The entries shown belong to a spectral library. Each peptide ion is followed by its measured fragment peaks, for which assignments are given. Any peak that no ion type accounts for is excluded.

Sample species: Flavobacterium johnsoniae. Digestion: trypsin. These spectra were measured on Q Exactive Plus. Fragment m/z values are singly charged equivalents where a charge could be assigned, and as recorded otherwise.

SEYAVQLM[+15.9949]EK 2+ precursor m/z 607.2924
[84.081,28] (imm K-NH3),[86.097,18] (imm L/I)
[101.072,5] (imm Q),[102.055,8] (imm E)
[129.102,28] (y1-H2O),[130.086,5] (y1-NH3)
[136.076,100] (imm Y),[147.113,15] (y1)
[189.087,72] (a2),[207.113,24] (internal-YA-CO)
[217.082,93] (b2),[228.135,4] (internal-VQ)
[235.108,26] (internal-YA),[359.193,9] (y3-CH4SO)
[362.137,4] (b3-H2O),[380.147,32] (b3)
[423.194,30] (y3),[433.173,6] (b4-H2O)
[451.184,15] (b4),[472.276,7] (y4-CH4SO)
[536.276,22] (y4),[600.335,8] (y5-CH4SO)
[647.304,14] (y5-NH3),[664.336,38] (y5)
[763.401,55] (y6),[770.443,29] (y7-CH4SO)
[834.438,58] (y7),[997.503,47] (y8)
Estimated confidence: 99%

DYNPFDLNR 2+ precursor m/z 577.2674
[86.097,86] (imm L/I),[87.056,22] (imm N)
[88.040,8] (a1),[120.081,18] (imm F)
[136.076,37] (imm Y),[175.119,6] (y1)
[251.102,60] (a2),[279.097,14] (b2)
[402.247,9] (y3),[517.274,12] (y4)
[664.340,12] (y5),[761.395,100] (y6)
[875.436,15] (y7)
Estimated confidence: 99%

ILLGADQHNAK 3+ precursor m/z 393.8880
[84.045,2] (imm Q-NH3),[84.081,7] (imm K-NH3)
[86.097,100] (imm L/I),[101.071,3] (imm Q)
[110.072,3] (imm H),[129.066,2] (internal-GA)
[129.102,13] (y1-H2O),[130.087,5] (y1-NH3)
[143.118,7] (internal-LG-CO),[147.113,9] (y1)
[171.112,8] (internal-LG),[199.180,35] (a2)
[218.152,1] (y2),[227.175,10] (b2)
[242.151,2] (internal-LGA),[290.646,2] (y5-NH3 2+)
[332.192,4] (y3),[392.190,11] (y7 2+)
[468.730,1] (y9-NH3 2+),[469.252,5] (y4)
[580.284,4] (y5-NH3),[597.308,2] (y5)
[712.337,12] (y6),[783.370,4] (y7)
[823.369,2] (y8-NH3),[840.394,52] (y8)
[953.478,18] (y9)
Estimated confidence: 99%

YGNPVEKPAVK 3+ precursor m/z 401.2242
[84.081,11] (imm K-NH3),[87.056,5] (imm N)
[129.102,20] (y1-H2O),[130.086,12] (y1-NH3)
[136.076,100] (imm Y),[147.112,16] (y1)
[169.097,2] (internal-PA),[169.133,11] (internal-PV-CO)
[172.071,8] (internal-GN),[193.097,3] (a2)
[197.128,6] (internal-PV),[221.092,4] (b2)
[268.165,2] (internal-PAV),[269.124,2] (internal-GNP)
[326.169,2] (internal-PVE),[335.135,5] (b3)
[414.271,20] (y4),[425.261,2] (y8-H2O 2+)
[482.776,3] (y9-NH3 2+),[511.283,5] (y10-NH3 2+)
[542.364,5] (y5),[653.394,2] (y6-H2O)
[671.408,19] (y6),[770.474,12] (y7)
[867.528,86] (y8),[1038.592,13] (y10)
Estimated confidence: 99%